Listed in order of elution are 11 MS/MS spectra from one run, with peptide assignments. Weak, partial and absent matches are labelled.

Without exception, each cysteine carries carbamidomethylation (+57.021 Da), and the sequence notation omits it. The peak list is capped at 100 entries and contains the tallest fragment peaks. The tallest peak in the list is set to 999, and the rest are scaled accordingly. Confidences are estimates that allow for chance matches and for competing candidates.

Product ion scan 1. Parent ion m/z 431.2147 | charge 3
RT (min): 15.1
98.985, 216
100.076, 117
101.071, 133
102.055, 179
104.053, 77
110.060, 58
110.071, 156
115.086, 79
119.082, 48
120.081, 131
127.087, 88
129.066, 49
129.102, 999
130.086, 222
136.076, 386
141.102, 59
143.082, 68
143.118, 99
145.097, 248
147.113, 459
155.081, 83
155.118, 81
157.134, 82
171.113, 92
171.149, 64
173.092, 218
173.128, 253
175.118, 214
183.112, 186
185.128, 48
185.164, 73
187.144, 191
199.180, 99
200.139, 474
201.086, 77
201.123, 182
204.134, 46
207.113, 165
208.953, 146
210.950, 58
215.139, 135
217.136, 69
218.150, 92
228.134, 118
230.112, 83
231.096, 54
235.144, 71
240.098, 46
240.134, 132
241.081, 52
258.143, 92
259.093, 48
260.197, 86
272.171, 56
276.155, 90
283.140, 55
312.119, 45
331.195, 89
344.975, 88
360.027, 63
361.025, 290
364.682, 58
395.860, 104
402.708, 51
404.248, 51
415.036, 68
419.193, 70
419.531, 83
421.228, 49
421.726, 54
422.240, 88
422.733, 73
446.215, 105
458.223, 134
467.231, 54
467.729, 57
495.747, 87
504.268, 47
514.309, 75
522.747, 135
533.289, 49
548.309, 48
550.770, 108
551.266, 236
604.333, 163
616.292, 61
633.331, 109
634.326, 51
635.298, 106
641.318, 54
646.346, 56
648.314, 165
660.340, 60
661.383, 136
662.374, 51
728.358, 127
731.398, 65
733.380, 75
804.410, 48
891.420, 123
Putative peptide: NLEEAEAEKEK picked at isotope +2, 99%
Elemental formula: C53H88N14O23; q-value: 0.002
Assigned peaks: 129.102 is y1-H2O | 200.139 is a2 | 147.113 is y1 | 130.086 is y1-NH3 | 102.055 is imm(E) | 604.333 is y5 | 522.747 is y9-H2O 2+ | 458.223 is y8-H2O 2+ | 228.134 is b2 | 258.143 is y2-H2O | 276.155 is y2 | 733.380 is y6 | 467.729 is y8 2+ isotope | 467.231 is y8 2+ | 402.708 is y7 2+ | 404.248 is y3 | 533.289 is y4 | 804.410 is y7

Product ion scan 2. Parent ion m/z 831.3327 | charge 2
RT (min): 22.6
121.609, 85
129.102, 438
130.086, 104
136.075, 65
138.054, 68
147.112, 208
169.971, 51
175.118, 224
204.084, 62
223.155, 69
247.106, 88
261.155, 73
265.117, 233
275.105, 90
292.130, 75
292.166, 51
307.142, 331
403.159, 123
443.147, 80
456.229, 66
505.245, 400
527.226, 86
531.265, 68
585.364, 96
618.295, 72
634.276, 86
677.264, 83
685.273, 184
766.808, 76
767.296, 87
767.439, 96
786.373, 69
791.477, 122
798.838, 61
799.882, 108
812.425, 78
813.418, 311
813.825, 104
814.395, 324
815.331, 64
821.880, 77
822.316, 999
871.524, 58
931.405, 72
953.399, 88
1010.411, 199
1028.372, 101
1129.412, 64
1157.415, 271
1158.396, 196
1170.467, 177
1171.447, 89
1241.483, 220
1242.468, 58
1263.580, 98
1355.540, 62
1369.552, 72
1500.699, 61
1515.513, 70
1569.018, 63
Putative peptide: EYQACGPAEEPTCK, carrying a sodium ion in place of a proton (+21.982 Da) at an undetermined site, 90%
Assigned peaks: 822.316 is parent-H2O 2+ | 129.102 is y1-H2O | 505.245 is y4 | 307.142 is y2 | 1157.415 is b10 | 265.117 is a2 | 1241.483 is y11 | 147.112 is y1 | 1010.411 is y9 | 685.273 is y12 2+ | 1170.467 is y10 | 403.159 is b3-H2O | 130.086 is y1-NH3 | 1028.372 is b9 | 275.105 is b2-H2O | 953.399 is y8 | 767.296 is y6-H2O | 634.276 is y5 | 766.808 is y13 2+ | 292.130 is int YQ | 1369.552 is y12 | 136.075 is imm(Y) | 1355.540 is b12

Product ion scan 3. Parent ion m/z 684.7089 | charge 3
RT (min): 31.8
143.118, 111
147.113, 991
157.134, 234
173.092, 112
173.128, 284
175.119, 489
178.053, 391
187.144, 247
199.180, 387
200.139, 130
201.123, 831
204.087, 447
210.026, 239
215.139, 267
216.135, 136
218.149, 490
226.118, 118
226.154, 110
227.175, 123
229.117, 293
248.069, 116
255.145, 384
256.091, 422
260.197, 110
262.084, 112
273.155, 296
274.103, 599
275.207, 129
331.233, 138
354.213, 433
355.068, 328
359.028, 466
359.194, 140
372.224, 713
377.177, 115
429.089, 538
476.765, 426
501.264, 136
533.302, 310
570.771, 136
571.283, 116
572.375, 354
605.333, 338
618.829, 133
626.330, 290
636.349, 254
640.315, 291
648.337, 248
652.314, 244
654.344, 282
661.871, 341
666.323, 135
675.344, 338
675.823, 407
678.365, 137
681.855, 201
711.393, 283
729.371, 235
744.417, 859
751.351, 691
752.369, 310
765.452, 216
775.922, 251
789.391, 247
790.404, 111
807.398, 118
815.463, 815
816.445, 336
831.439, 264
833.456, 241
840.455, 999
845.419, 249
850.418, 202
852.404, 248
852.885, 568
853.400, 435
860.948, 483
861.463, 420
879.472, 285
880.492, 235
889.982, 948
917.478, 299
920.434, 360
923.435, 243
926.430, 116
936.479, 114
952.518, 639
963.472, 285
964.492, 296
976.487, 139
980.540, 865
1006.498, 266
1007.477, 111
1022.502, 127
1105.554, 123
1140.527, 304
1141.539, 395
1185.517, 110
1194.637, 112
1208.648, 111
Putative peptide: GSKVEEVKELHAGDIGALAK picked at isotope +1, 99%
Elemental formula: C89H151N25O30; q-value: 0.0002
Assigned peaks: 840.455 is y16 2+ | 147.113 is y1 | 889.982 is y17 2+ | 744.417 is y8 | 201.123 is y2-NH3 | 815.463 is y9 | 372.224 is b4 | 952.518 is y10 | 218.149 is y2 | 860.948 is b17 2+ | 354.213 is b4-H2O | 476.765 is y10 2+ | 255.145 is b3-H2O | 572.375 is y6 | 661.871 is y13 2+ | 533.302 is y11 2+ | 917.478 is b18 2+ | 273.155 is b3 | 654.344 is b12 2+ | 831.439 is y16-H2O 2+ | 775.922 is y15 2+ | 729.371 is b7 | 331.233 is y3 | 678.365 is parent-H2O 3+ | 501.264 is b5 | 618.829 is b11 2+ | 200.139 is y2-H2O | 1194.637 is y12

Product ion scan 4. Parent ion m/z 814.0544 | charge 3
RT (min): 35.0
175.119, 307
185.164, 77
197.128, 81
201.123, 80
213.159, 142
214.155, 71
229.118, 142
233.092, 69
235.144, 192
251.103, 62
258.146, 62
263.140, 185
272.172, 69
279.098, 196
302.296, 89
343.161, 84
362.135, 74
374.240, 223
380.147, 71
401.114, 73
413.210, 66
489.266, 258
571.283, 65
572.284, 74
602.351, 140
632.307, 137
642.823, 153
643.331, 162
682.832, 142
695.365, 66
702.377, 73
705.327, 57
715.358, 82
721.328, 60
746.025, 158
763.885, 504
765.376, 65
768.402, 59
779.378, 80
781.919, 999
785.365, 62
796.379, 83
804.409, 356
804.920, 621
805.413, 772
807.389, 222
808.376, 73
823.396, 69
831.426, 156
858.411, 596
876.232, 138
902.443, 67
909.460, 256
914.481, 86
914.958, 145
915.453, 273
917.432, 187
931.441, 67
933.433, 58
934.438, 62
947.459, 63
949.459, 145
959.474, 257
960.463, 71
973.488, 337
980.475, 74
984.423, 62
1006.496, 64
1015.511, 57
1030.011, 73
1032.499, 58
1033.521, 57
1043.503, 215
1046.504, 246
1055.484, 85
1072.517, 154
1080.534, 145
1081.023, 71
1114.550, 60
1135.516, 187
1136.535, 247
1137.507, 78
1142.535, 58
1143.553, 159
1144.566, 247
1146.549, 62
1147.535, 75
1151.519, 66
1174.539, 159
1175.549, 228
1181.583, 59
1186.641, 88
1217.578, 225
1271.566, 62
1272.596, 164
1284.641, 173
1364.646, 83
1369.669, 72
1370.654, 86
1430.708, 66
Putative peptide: YDTTEIPDDLKDKAQEYHEK picked at isotope +2, 90%
Elemental formula: C106H160N26O40; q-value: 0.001
Assigned peaks: 858.411 is y14 2+ | 915.453 is y15 2+ isotope | 807.389 is parent-H2O 3+ | 279.098 is b2 | 914.958 is y15 2+ | 1080.534 is y18 2+ | 1137.507 is b19-H2O 2+ | 1147.535 is y9 | 362.135 is b3-H2O | 1030.011 is y17 2+ | 380.147 is b3 | 413.210 is y3 | 258.146 is y2-H2O | 251.103 is a2 | 1032.499 is y8 | 705.327 is y5

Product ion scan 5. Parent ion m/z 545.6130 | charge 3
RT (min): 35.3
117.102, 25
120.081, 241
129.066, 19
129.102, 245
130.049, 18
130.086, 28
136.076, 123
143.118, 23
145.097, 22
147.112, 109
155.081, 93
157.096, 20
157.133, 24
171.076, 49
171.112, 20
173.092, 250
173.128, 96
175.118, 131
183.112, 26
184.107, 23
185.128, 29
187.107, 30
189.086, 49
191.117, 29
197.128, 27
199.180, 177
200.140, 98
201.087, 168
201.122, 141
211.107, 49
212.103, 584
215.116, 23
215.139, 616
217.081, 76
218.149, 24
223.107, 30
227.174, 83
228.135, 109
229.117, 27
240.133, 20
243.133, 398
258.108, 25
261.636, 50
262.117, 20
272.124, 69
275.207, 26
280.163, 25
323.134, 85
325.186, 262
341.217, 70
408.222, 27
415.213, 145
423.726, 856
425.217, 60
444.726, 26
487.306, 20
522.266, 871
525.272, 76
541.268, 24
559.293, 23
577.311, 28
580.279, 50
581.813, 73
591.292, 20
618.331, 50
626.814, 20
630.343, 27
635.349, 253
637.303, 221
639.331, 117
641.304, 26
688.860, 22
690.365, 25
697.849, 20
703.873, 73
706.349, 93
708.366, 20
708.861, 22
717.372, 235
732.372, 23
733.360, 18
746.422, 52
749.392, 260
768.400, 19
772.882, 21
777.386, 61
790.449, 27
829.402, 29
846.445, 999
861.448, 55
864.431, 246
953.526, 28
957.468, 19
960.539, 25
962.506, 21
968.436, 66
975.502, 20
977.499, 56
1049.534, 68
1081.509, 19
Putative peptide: AEGVDLSTDKMALQR picked at isotope +1, 90%
Elemental formula: C67H116N20O25S; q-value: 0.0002
Assigned peaks: 173.092 is a2 | 717.372 is y13 2+ | 201.087 is b2 | 175.118 is y1 | 639.331 is y11 2+ | 525.272 is y9 2+ | 581.813 is y10 2+ | 1049.534 is y9 | 861.448 is y7 | 746.422 is y6 | 618.331 is y5 | 258.108 is b3 | 708.861 is y13-NH3 2+ | 688.860 is y12 2+ | 962.506 is y8 | 772.882 is y14-H2O 2+ | 708.366 is y13-H2O 2+

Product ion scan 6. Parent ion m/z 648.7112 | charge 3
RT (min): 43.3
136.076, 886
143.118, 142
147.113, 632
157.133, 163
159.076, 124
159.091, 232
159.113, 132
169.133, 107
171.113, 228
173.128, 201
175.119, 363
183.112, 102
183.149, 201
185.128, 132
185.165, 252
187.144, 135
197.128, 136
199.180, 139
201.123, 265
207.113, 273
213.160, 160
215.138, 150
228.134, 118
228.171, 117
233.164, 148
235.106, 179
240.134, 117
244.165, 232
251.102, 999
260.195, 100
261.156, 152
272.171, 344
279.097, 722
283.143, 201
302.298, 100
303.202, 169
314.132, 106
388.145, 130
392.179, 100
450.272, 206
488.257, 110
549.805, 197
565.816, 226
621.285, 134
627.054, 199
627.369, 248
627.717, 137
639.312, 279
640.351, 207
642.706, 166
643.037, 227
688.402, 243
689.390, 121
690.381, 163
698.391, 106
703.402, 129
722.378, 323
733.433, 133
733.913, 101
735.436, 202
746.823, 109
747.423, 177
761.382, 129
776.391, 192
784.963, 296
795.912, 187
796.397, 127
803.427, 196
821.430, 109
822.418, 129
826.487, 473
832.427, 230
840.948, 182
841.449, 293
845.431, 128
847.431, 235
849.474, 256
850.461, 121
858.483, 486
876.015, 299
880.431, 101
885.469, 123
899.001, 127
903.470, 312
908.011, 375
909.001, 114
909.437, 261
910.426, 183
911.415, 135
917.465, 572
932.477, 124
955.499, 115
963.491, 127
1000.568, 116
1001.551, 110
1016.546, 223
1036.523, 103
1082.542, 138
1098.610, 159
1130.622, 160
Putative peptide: KVM(ox)VALREPSLGPVFGVK picked at isotope +1, 99%
Elemental formula: C89H151N23O23S; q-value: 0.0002
Assigned peaks: 147.113 is y1 | 858.483 is y16 2+ | 908.011 is y17 2+ | 876.015 is y17-CH4SO 2+ | 784.963 is y15 2+ | 841.449 is b16-NH3 2+ isotope | 849.474 is b16 2+ | 643.037 is parent-NH3 3+ isotope | 640.351 is b12-H2O 2+ | 450.272 is y4 | 735.436 is y14 2+ | 840.948 is b16-NH3 2+ | 747.423 is b14 2+ | 303.202 is y3 | 642.706 is parent-NH3 3+ | 703.402 is y7 | 899.001 is b17 2+ | 689.390 is b13-NH3 2+ | 228.171 is b2 | 1000.568 is y10

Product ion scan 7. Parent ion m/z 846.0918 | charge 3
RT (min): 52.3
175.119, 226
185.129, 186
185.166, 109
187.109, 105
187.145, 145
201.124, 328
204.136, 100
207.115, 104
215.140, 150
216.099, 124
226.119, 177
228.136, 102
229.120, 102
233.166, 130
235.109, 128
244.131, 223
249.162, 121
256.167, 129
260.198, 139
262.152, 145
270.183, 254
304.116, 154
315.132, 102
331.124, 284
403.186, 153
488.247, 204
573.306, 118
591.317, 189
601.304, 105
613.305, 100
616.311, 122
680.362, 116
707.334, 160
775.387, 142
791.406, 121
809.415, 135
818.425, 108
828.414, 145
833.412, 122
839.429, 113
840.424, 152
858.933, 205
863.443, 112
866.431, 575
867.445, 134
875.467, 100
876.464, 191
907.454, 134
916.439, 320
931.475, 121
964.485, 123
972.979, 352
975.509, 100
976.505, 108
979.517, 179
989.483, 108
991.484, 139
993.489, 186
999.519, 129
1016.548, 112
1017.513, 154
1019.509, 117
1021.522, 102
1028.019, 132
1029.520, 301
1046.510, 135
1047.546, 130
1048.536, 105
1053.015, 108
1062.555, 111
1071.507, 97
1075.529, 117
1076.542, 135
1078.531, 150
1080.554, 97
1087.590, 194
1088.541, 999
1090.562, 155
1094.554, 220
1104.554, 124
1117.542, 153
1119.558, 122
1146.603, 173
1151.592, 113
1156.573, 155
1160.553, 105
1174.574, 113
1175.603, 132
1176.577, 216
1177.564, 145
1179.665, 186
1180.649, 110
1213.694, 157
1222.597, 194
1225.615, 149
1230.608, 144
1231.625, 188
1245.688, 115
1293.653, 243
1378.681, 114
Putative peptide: YADKLIDYINTHPDFIQPESR picked at isotope +1, 99%
Elemental formula: C115H171N29O36; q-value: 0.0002
Assigned peaks: 1088.541 is y9 | 972.979 is y16 2+ | 916.439 is y15 2+ | 1029.520 is y17 2+ | 1293.653 is b11-NH3 | 175.119 is y1 | 858.933 is y14 2+ | 488.247 is y4 | 876.464 is y7 | 591.317 is b5 | 1225.615 is y10 | 262.152 is y2 | 991.484 is y8 | 235.109 is b2 | 964.485 is b8-H2O | 616.311 is y5 | 791.406 is y20 3+ | 573.306 is b5-H2O | 601.304 is int PDFIQ | 207.115 is a2 | 613.305 is y10 2+ | 1071.507 is y9-NH3

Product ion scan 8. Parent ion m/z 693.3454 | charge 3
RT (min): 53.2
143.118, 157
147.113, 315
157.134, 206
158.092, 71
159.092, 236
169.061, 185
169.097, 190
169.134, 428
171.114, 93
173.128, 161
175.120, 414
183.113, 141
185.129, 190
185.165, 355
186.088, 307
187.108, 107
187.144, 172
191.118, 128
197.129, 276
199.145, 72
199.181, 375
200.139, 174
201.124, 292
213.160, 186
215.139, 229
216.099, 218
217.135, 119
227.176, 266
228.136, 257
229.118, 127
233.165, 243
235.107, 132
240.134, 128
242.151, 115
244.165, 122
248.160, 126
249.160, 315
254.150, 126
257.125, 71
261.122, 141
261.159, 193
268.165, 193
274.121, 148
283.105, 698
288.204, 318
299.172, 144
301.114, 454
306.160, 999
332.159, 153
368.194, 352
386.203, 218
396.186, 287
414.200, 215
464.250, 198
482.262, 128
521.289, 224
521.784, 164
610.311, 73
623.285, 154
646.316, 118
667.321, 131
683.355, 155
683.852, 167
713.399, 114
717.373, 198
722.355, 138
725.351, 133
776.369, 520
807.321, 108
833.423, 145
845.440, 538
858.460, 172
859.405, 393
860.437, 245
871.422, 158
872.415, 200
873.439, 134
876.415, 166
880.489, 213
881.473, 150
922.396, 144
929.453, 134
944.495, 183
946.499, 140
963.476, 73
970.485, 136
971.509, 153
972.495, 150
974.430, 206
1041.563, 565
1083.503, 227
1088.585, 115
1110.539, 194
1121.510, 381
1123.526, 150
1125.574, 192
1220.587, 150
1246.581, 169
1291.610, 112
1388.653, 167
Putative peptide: EGNLIYPAVFDHVTTDMR, 90%
Elemental formula: C92H140N24O29S; Error: +9.9 ppm; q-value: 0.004
Assigned peaks: 306.160 is y2 | 283.105 is b3-H2O | 776.369 is y13 2+ | 301.114 is b3 | 175.120 is y1 | 859.405 is y7 | 1121.510 is y9 | 396.186 is b4-H2O | 386.203 is a4 | 414.200 is b4 | 974.430 is y8 | 268.165 is int PAV | 169.061 is b2-H2O | 1388.653 is y12 | 623.285 is y5 | 332.159 is int YPA | 1220.587 is y10 | 722.355 is y6 | 667.321 is int PAVFDH | 646.316 is y11 2+ | 1291.610 is y11 | 158.092 is y1-NH3

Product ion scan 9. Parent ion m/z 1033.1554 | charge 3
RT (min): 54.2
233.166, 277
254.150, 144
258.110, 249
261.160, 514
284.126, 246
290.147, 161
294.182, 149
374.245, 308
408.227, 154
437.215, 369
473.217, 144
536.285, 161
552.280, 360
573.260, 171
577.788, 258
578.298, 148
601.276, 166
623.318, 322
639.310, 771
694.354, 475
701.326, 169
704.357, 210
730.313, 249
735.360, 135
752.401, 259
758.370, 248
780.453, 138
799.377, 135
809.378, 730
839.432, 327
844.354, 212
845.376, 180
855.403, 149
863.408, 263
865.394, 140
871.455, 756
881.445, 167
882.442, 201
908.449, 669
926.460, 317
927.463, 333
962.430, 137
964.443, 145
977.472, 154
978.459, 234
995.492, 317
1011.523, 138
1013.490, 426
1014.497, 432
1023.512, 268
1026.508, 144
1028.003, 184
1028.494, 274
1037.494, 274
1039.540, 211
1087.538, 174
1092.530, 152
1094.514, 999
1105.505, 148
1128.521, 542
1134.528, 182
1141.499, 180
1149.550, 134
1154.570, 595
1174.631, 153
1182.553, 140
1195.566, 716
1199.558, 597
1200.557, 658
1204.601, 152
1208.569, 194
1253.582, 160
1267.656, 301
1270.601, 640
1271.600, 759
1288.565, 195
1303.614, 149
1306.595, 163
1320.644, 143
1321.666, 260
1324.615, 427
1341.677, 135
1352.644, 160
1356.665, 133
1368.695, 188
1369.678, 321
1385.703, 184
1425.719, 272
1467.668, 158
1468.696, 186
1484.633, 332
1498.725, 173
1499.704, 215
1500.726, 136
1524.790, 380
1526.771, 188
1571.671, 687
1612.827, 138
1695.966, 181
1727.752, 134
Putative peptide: ALYLHCLPADITGVSCETGEVDASVFDR picked at isotope +2, 99%
Elemental formula: C133H207N35O46S2; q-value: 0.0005
Assigned peaks: 1094.514 is y10 | 1271.600 is b24-H2O 2+ | 871.455 is b7 | 809.378 is y7 | 1195.566 is y11 | 1571.671 is y14 | 908.449 is y8 | 1154.570 is b10 | 694.354 is y6 | 1324.615 is y12 | 1524.790 is b14 | 437.215 is y3 | 1484.633 is y13 | 623.318 is y5 | 1267.656 is b11 | 1037.494 is y9 | 1425.719 is b13 | 577.788 is b10 2+ | 758.370 is b6 | 284.126 is int PAD | 1039.540 is b9 | 704.357 is b13-H2O 2+ | 1368.695 is b12 | 1306.595 is y12-H2O | 536.285 is y4 | 290.147 is y2 | 1727.752 is y16

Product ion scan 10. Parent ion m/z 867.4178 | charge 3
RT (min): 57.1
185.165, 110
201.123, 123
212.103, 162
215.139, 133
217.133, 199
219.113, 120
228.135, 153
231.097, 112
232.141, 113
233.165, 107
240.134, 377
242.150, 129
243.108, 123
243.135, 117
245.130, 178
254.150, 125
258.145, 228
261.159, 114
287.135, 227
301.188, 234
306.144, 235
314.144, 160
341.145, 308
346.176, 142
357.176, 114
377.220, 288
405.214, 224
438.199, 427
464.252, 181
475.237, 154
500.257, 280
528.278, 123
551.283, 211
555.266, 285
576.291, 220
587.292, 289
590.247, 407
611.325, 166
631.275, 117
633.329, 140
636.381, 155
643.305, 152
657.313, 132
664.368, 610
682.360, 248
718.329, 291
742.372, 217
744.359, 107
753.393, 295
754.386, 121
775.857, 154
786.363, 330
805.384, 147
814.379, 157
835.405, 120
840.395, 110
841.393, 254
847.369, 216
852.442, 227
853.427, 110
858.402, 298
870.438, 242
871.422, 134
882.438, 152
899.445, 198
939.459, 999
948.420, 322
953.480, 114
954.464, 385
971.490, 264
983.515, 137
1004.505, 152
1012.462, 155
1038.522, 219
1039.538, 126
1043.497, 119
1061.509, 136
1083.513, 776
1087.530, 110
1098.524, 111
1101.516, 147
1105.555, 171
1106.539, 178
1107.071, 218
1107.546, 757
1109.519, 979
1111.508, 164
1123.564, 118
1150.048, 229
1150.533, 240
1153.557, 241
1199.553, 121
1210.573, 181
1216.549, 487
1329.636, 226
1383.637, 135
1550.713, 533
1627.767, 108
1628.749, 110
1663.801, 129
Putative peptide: QMLEELNIPFTEDVGEAAFYGPK picked at isotope +2, 99%
Elemental formula: C118H176N26O38S; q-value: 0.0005
Assigned peaks: 939.459 is y9 | 590.247 is int PFTED | 954.464 is b8-NH3 | 858.402 is b7 | 753.393 is y7 | 971.490 is b8 | 841.393 is b7-H2O isotope | 682.360 is y6 | 1153.557 is y11 | 301.188 is y3 | 1038.522 is y10 | 464.252 is y4 | 611.325 is y5 | 814.379 is y15 2+ | 882.438 is y8 | 805.384 is y15-H2O 2+ | 346.176 is int PFT | 1383.637 is y13 | 631.275 is b5 | 953.480 is b8-H2O | 357.176 is int ELN | 840.395 is b7-H2O | 1627.767 is y15 | 744.359 is b6

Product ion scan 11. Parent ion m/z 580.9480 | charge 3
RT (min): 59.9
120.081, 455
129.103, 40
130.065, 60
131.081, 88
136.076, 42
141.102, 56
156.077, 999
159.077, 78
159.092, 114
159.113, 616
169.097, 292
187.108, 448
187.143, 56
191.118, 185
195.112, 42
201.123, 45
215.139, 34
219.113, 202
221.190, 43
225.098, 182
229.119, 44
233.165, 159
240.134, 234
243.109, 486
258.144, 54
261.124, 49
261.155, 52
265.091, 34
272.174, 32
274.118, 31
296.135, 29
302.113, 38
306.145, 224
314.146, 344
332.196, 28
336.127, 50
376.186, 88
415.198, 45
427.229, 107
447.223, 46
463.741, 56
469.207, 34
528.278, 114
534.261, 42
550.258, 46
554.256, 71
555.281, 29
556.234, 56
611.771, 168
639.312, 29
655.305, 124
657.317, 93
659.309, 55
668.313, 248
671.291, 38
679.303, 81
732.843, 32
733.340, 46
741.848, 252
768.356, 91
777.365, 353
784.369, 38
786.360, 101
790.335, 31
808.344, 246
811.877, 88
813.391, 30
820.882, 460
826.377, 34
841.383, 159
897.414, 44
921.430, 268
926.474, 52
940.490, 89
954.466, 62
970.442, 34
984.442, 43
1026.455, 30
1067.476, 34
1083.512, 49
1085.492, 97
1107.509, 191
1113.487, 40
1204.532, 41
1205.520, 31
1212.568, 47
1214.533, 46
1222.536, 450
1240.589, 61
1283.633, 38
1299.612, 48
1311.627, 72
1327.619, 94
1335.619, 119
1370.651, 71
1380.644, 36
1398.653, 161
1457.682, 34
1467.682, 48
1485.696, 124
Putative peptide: none found

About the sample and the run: The proteins underwent trypsin digestion.